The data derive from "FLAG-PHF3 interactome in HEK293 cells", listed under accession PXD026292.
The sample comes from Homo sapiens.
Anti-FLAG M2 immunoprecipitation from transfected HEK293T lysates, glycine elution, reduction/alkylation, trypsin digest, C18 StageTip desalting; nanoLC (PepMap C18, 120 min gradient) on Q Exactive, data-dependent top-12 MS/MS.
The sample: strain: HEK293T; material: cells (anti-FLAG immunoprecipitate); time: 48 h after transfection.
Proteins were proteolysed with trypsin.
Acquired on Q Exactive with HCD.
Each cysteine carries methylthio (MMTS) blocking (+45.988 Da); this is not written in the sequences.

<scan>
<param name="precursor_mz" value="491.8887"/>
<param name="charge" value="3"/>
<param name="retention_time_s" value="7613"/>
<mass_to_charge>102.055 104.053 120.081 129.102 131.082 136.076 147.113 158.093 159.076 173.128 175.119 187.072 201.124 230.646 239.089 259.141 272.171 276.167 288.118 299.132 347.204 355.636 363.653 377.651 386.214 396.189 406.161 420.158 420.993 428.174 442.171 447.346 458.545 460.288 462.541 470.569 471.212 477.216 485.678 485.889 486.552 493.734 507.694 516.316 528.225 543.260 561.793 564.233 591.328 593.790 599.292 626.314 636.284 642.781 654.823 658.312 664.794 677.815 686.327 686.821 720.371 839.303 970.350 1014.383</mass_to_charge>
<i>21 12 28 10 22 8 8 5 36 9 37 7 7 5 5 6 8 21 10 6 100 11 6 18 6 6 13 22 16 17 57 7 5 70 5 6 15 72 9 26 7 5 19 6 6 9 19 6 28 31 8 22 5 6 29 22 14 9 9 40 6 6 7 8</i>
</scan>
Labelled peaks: y1 = 175.12 | y2 = 276.17 | y3 = 347.20 | y4 = 460.29 | y4++ = 230.65 | y5 = 591.33 | y6 = 720.37 | y10+++ = 396.19 | b2 = 159.08 | b3 = 288.12 | b9 = 1014.38 | y1-NH3 = 158.09 | y2-NH3 = 259.14 | a2 = 131.08 | parent-H2O+++ = 485.89 | TV-CO internal = 173.13 | GE internal = 187.07 | TV internal = 201.12 | E immonium = 102.06 | M immonium = 104.05
Match: TGETVVEEMIATR + a calcium ion in place of two protons (+37.947 Da) (site open), probability 90%
Protein match: PHD finger protein 3 (PHF3, Q92576)
Measured neutral mass: 1472.644 Da